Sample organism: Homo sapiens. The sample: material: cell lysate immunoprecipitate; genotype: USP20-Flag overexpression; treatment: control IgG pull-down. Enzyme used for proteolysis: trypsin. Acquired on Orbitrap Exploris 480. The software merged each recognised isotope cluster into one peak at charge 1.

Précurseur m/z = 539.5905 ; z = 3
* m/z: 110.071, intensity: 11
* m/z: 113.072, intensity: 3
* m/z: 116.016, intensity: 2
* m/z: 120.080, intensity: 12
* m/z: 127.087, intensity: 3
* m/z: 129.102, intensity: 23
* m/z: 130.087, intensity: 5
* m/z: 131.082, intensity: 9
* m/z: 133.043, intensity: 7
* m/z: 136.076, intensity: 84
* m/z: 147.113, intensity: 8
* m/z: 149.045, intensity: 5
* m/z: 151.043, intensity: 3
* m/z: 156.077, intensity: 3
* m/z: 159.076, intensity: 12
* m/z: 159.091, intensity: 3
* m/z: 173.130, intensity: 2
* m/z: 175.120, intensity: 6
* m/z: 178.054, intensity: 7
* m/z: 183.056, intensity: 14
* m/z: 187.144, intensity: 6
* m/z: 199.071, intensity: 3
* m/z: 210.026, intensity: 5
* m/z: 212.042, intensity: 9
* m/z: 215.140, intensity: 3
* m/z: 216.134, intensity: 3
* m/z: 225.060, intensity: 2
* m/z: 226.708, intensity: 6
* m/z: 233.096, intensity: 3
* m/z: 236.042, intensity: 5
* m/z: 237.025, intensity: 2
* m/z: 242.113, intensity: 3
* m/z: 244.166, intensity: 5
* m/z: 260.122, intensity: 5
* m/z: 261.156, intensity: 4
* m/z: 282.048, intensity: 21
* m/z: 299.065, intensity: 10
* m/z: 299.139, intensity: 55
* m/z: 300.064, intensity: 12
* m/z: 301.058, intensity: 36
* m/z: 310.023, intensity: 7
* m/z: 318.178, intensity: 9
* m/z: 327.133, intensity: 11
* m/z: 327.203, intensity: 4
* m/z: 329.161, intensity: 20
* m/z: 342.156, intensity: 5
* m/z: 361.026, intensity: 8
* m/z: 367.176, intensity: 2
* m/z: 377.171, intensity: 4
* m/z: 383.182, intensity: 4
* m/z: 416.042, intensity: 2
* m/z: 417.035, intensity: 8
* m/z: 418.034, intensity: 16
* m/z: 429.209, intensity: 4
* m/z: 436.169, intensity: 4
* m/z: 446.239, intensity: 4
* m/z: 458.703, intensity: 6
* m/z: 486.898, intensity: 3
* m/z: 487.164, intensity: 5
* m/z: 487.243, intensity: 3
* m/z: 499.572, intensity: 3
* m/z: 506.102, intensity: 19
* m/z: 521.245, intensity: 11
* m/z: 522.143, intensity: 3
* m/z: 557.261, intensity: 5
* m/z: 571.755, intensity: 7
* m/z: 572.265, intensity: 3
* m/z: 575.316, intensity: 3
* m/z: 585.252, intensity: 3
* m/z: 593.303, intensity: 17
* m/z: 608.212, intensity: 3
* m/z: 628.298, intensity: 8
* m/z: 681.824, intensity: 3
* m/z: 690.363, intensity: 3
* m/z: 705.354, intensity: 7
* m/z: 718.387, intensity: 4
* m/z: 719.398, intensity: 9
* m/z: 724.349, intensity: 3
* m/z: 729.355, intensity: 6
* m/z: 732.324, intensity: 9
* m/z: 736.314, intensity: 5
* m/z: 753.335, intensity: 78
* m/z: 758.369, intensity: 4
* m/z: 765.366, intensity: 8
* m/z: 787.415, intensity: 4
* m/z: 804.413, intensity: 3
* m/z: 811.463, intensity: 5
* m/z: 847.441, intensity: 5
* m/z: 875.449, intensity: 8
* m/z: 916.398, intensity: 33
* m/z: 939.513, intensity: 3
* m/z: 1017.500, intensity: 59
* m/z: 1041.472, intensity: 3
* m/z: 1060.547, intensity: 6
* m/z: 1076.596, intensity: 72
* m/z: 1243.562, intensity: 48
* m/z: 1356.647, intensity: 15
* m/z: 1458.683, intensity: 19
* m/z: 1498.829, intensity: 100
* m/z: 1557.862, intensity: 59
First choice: TGTITTFEHAHNMR as its M+1 isotope - 75%
Observed mass: 1615.750 Da (M+1 peak)
Fragment annotation:
- y10, 1243.562
- y11, 1356.647
- imm. F, 120.080
- b2, 159.076
- y8^2+, 521.245
- imm. H, 110.071
- a2, 131.082
- y6, 765.366
- y5, 628.298
- y9^2+, 571.755
- y12^2+, 729.355
- y1, 175.120
- b3, 260.122
- y4, 557.261
- y6^2+, 383.182
- b3-H2O, 242.113
- y8, 1041.472